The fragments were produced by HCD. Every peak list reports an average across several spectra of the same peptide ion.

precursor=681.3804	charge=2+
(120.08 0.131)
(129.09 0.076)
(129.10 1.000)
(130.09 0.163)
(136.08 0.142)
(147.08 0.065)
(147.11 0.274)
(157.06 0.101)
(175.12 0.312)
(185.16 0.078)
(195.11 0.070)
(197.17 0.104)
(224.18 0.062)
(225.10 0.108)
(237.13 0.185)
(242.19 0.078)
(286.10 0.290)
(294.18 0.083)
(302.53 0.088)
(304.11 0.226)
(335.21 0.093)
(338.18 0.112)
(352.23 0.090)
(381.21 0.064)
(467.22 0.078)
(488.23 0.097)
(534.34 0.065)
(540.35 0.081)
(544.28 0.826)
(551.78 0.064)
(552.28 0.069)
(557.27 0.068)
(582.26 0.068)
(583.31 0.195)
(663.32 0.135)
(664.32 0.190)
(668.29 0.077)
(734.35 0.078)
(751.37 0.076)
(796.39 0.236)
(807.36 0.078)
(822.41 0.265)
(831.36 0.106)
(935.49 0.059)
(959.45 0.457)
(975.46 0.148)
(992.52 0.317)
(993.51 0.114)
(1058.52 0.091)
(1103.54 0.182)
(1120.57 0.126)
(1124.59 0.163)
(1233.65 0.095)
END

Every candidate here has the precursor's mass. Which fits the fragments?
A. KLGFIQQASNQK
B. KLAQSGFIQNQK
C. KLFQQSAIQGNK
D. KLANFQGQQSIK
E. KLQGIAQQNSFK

Best fit: E

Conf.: 0.99
Ions assigned: 120.08 immonium F | 129.10 y1-18 | 130.09 y1-17 | 147.11 y1 | 224.18 b2-18 | 242.19 b2 | 294.18 y2 | 352.23 b3-18 | 381.21 y3 | 540.35 b5 | 551.78 y10-18^2 | 552.28 y10-17^2 | 734.35 y6-17 | 751.37 y6 | 822.41 y7 | 935.49 y8 | 992.52 y9 | 993.51 y9 iso1 | 1103.54 y10-17 | 1120.57 y10 | 1233.65 y11